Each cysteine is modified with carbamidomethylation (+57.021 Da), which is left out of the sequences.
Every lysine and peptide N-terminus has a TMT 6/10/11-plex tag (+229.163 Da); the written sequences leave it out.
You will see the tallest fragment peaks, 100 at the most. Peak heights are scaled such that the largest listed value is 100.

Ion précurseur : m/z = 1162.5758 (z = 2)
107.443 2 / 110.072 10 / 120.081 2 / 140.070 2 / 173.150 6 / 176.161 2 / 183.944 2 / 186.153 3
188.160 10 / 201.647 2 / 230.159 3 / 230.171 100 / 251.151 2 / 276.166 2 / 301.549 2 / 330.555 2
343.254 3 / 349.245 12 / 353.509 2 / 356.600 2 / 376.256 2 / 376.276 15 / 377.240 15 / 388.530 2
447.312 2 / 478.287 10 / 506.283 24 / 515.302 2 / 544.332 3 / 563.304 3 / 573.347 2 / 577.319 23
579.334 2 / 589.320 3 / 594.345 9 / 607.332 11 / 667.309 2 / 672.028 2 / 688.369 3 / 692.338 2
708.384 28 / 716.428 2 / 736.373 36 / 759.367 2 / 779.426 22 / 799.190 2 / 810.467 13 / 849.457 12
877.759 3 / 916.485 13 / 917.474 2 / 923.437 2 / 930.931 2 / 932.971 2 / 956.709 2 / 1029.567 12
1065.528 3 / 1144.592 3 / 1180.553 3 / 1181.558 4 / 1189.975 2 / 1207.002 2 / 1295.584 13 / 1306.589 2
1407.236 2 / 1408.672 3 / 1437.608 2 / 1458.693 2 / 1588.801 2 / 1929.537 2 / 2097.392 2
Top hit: FETEISEDDIHANW[Dioxidation]K (highly likely)
Bonds covered: 13 of 14
Protein: Titin (Ttn, A2ASS6)
Position in protein: 13915-13929
Order taken from the database: S6-E7
Fragment assignments: {"imm H": 110.07, "imm F": 120.08, "cleaved tag": 230.17, "internal IH": 251.15, "a1": 349.25, "y1": 376.28, "b1": 377.24, "a2": 478.29, "b2": 506.28, "y2-NH3": 577.32, "a3": 579.33, "b3-H2O": 589.32, "y2": 594.35, "b3": 607.33, "y3": 708.38, "b4": 736.37, "y4": 779.43, "b5": 849.46, "y5": 916.49, "y6": 1029.57, "b7": 1065.53, "y7": 1144.59, "b8": 1180.55, "b9": 1295.58, "b10": 1408.67, "y11": 1588.80}

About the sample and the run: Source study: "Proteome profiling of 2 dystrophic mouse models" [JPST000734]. Sample source (organism): Mus musculus. Recorded for this sample: strain: C57BL/6 background; material: tibialis anterior muscle; health: mixed: healthy and Duchenne muscular dystrophy models; time: 80 weeks of age; multiplexed genotypes: wild type, mdx, mdx52 (3 mice each); fraction: IEF fraction 27. enzyme=trypsin. These are HCD spectra acquired on Q Exactive.